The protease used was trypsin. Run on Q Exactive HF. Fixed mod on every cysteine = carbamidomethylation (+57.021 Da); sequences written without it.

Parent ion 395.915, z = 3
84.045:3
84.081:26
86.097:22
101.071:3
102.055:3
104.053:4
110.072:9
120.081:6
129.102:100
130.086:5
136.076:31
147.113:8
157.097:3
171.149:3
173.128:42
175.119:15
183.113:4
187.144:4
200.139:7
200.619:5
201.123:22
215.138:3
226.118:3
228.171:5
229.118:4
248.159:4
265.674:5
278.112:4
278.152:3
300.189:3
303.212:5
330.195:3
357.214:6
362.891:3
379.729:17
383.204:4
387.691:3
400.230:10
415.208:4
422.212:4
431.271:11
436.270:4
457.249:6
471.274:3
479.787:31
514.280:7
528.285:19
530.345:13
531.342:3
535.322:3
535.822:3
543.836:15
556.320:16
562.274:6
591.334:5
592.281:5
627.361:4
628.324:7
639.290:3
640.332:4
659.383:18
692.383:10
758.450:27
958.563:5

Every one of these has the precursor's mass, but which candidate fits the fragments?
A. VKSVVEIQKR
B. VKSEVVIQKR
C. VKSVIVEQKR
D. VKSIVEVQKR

Select D (VKSIVEVQKR).

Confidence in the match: near certain
Fragment ions:
mz,ion
84.045,immonium E-H2O
84.081,immonium K-NH3
86.097,immonium L/I
101.071,immonium Q
102.055,immonium E
175.119,y1
228.171,b2
265.674,y4++
300.189,int. SIV
303.212,y2
330.195,y5++
362.891,y9+++
379.729,y6++
431.271,y3
436.270,y7++
471.274,y8-NH3++
479.787,y8++
530.345,y4
535.322,y9-NH3++
535.822,y9-NH3++ isotope
543.836,y9++
659.383,y5
758.450,y6
958.563,y8